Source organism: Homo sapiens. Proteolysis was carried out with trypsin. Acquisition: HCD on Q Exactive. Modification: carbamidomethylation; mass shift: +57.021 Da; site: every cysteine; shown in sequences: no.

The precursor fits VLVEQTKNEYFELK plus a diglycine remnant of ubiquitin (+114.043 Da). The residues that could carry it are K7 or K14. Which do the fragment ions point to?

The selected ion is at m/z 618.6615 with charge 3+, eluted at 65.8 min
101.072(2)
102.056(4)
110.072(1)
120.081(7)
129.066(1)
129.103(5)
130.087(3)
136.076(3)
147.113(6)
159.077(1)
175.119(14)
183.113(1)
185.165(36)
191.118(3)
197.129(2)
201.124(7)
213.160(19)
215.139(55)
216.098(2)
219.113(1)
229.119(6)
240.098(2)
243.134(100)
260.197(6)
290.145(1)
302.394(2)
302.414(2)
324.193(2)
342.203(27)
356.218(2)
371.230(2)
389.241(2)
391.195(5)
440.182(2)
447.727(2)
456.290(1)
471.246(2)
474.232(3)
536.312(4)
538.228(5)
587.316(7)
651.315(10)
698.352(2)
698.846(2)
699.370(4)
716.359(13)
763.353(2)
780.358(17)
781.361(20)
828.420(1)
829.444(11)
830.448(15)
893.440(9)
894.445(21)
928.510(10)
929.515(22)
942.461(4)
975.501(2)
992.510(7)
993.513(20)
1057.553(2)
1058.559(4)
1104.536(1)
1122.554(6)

The evidence from y1 at 147.113, y2 at 260.197 and y5 at 699.370 fits K7 and not K14. The modification sits at K7, so the peptide is VLVEQTK[GG]NEYFELK.

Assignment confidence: 95%
Peak annotations:
101.072: imm(Q)
102.056: imm(E)
120.081: imm(F)
129.103: y1-18
130.087: y1-17
136.076: imm(Y)
147.113: y1
185.165: a2
213.160: b2
260.197: y2
371.230: y3-18
389.241: y3
440.182: EYF internal
536.312: y4
698.352: y10-18^2
698.846: y10-17^2
699.370: y5
828.420: y6
942.461: y7
Probable co-eluting peptide: IEVIEIM[Oxidation]TDR, 2+, precursor 617.82. Ions: y1 175.119, b2 243.134, y2 290.145, b3 342.203, y3 391.195, y4 538.228, y5 651.315, y6 780.358, y7 893.440, y8 992.510